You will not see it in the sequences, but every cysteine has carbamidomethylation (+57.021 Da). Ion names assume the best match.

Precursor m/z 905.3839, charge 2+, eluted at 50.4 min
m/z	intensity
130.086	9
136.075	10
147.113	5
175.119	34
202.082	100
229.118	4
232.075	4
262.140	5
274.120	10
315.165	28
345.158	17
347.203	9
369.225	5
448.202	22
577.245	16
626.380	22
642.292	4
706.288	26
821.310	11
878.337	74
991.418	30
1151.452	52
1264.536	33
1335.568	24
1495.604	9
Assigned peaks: b2 202.082 | y8 878.337 | y10 1151.452 | y11 1264.536 | y9 991.418 | b3 315.165 | y6 706.288 | y12 1335.568 | y4 448.202 | int LCA 345.158 | y5 577.245 | y7 821.310 | int LC 274.120 | y1-NH3 130.086 | y13 1495.604 | y1 147.113 | y2 262.140 | b6-NH3 642.292 | int CA 232.075
Top candidate: SNLCALCIGDEQ[+0.9840]GEN[+0.9840]K (confidence 0.99)
Modifications: deamidation on Q12 and deamidation on N15 | Formula: C71H116N20O31S2 | Precursor error: -1.3 ppm | Intensity explained: 85% | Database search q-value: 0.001 | From protein: Lactotransferrin (LTF, P02788) | Neutral mass: 1808.753 Da

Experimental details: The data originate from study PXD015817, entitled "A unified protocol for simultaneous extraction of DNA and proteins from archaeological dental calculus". Species sampled: Homo sapiens. Sample conditions: material: archaeological dental calculus. Digestion: trypsin. Recorded on Q Exactive.